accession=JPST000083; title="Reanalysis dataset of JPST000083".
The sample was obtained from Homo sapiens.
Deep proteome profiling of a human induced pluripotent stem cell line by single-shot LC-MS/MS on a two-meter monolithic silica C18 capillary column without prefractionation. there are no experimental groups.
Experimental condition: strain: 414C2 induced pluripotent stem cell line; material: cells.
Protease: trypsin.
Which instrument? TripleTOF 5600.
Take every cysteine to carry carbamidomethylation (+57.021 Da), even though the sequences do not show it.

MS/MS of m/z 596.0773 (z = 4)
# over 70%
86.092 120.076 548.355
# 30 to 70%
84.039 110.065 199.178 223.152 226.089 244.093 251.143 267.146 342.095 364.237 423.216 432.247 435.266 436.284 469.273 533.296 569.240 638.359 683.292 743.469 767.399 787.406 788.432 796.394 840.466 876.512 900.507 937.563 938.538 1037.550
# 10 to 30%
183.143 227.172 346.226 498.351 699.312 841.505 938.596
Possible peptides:
1) LLPIDGANDLFFQPPPLTPTSK: 0.60
2) something else: 0.40
Assigned peaks: {"a2": 199.178, "b2": 227.172, "y5^2": 267.146, "y4": 432.247, "y9^2": 469.273, "y5": 533.296}